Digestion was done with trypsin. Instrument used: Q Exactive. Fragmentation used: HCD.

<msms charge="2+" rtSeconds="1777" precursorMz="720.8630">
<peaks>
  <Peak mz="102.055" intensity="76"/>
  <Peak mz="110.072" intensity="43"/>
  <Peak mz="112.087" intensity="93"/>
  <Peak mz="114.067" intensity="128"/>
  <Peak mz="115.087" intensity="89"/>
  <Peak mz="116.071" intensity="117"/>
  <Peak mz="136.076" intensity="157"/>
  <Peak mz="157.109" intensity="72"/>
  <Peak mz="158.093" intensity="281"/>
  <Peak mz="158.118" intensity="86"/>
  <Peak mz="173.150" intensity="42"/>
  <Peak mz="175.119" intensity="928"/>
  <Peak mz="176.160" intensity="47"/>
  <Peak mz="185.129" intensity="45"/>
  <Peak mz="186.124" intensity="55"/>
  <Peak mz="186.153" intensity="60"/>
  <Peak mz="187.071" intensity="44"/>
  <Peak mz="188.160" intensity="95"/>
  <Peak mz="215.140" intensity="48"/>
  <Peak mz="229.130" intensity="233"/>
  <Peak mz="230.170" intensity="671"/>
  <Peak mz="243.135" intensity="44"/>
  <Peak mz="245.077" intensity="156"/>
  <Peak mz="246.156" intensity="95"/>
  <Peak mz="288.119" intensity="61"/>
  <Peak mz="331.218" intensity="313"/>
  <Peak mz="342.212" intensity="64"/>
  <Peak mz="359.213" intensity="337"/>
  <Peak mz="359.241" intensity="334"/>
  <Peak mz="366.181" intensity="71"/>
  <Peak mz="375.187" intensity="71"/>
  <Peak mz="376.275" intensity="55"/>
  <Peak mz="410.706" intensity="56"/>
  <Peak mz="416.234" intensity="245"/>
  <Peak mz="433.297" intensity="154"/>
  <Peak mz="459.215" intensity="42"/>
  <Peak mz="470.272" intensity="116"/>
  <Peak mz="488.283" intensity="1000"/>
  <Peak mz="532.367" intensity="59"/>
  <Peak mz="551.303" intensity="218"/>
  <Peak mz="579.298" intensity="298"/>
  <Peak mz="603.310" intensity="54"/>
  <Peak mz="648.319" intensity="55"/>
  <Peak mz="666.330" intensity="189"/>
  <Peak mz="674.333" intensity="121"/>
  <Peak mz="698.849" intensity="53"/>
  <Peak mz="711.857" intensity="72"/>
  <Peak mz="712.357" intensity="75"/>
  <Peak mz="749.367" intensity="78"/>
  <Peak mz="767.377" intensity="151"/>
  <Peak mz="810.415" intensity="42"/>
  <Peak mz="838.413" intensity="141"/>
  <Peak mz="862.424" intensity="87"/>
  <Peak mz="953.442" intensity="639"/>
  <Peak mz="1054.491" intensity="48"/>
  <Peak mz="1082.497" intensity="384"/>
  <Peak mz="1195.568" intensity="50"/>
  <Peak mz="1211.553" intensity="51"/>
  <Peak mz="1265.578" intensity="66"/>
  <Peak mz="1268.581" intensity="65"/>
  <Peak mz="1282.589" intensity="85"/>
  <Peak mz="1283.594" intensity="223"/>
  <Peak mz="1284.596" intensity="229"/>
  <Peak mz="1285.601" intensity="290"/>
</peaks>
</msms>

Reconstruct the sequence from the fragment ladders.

Precursor: m/z 720.8630; charge: 2+; neutral mass: 1439.711 Da.

y series | from C-terminus | start H2O + H+ (19.018):
y1 175.119: +156.101 = R
y2 246.156: +71.037 = A
y3 359.241: +113.085 = L/I
y4 488.283: +129.042 = E
y5 603.310: +115.027 = D
y? 862.424: +259.114 = a gap that fits C(+57.02) + V, or M + Q (order open)
Gap from the last y ion to MH+: 578.29 = a gap that fits W + Y, after taking off the terminal +229.16 (order open)

The b series goes from the N-terminus, and its starting value is a proton (1.007):
b1 359.213: +358.206 = E with the terminal +229.16
b2 416.234: +57.021 = G
b3 579.298: +163.064 = Y
b4 666.330: +87.032 = S
b5 767.377: +101.047 = T
b6 838.413: +71.036 = A
b7 953.442: +115.029 = D
b9 1195.568: +242.126 = a gap that fits E + L/I (order open)
Mass difference, last b ion to MH+ minus H2O: 227.14 = a gap that fits A + R, or L/I + N, or Q + V (order open)

For the matched peptide, [+229.1629]-EGYSTADELAR, the calculated mass is 1439.710 Da. Telling L from I takes more than these masses.

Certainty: confident, 99%
Assignments: [(102.055, "immonium E"), (112.087, "immonium R-17"), (136.076, "immonium Y"), (157.109, "y1-18"), (158.093, "y1-17"), (175.119, "y1"), (185.129, "int(LA)"), (187.071, "int(AD)"), (215.140, "int(EL-28)"), (229.130, "y2-17"), (230.170, "tag ion"), (243.135, "int(EL)"), (245.077, "int(DE)"), (246.156, "y2"), (288.119, "int(TAD)"), (331.218, "a1"), (342.212, "y3-17"), (359.213, "b1"), (359.241, "y3"), (416.234, "b2"), (470.272, "y4-18"), (488.283, "y4"), (551.303, "a3"), (579.298, "b3"), (603.310, "y5"), (648.319, "b4-18"), (666.330, "b4"), (711.857, "prec-18^2"), (712.357, "prec-18^2 iso1"), (749.367, "b5-18"), (767.377, "b5"), (810.415, "a6"), (838.413, "b6"), (862.424, "y8"), (953.442, "b7"), (1195.568, "b9")]